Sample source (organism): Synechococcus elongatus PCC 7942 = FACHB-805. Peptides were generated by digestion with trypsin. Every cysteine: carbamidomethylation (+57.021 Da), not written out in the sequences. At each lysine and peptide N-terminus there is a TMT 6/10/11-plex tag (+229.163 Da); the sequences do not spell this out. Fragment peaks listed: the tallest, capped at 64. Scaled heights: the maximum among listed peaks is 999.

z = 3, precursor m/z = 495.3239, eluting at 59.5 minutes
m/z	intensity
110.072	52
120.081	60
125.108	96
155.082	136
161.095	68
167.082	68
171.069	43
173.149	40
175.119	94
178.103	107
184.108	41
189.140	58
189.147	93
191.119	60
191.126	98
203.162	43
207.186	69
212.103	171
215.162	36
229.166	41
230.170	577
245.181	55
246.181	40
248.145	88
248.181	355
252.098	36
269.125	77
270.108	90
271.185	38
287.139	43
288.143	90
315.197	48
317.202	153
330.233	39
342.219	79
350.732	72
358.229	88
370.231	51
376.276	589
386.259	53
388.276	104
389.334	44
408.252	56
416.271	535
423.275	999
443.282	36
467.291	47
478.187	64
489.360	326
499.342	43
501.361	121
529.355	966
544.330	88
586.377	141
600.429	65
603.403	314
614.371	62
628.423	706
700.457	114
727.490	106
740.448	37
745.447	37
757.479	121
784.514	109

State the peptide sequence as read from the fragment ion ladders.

The precursor ion (m/z 495.3239, charge 3+) has a neutral mass of 1482.950 Da.

Reading the y ions from the C-terminus, with water plus a proton (19.018) as the start:
y1 376.276: +357.258 = K(+229.16)
y2 489.360: +113.084 = L/I
y3 603.403: +114.043 = N
y4 700.457: +97.054 = P
y5 757.479: +57.022 = G
Beyond the last y ion, up to the whole peptide (MH+): 726.48 = an unresolved gap

b ions: N-terminus first, starting mass one proton (1.007):
b1 317.202: +316.195 = S with the terminal +229.16
b2 416.271: +99.069 = V
b3 529.355: +113.084 = L/I
b4 628.423: +99.068 = V
b5 727.490: +99.067 = V
b6 784.514: +57.024 = G

The peptide assignment is SVIVVGPNLK, for which the calculated mass is 1482.954 Da. Caveat: nothing in these steps tells L from I.

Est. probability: 99%
Matched peaks:
155.08	internal-GP
184.11	internal-PN-CO
212.10	internal-PN
230.17	tag ion
245.18	y2++
269.13	internal-GPN
317.20	b1+
342.22	y4-NH3++
350.73	y4++
376.28	y1+
388.28	a2+
416.27	b2+
489.36	y2+
501.36	a3+
529.36	b3+
586.38	y3-NH3+
600.43	a4+
603.40	y3+
628.42	b4+
700.46	y4+
727.49	b5+
740.45	y5-NH3+
757.48	y5+
784.51	b6+